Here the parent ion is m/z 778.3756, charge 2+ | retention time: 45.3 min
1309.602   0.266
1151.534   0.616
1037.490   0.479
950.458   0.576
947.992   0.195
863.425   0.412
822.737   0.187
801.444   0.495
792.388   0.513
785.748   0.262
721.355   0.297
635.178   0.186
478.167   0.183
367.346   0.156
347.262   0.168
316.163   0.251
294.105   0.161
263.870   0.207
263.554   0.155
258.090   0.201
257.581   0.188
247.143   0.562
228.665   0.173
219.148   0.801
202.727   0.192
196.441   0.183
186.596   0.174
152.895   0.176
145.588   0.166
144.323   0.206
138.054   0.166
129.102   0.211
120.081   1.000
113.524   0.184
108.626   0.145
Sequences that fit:
1. VFSANSSAAC[+57.0215]TELAK, probability 0.99
Modified residues: carbamidomethylation on C10; Matched intensity: 57%; Backbone bonds with an ion: 7 of 14; Species: Sparus aurata; Neutral mass: 1554.737 Da
Assignments:
- imm. F, 120.081
- y(1)-H2O, 129.102
- a(2), 219.148
- b(2), 247.143
- b(3)-H2O, 316.163
- y(6), 721.355
- y(7), 792.388
- y(8), 863.425
- y(9), 950.458
- y(10), 1037.490
- y(11), 1151.534
- y(13), 1309.602

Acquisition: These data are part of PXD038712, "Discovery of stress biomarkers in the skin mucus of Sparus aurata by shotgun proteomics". Organism(s): Sparus aurata. Sample details: material: skin mucus; treatment: hypoxia. Proteolysis: trypsin. Tandem mass spectra were obtained on Q Exactive.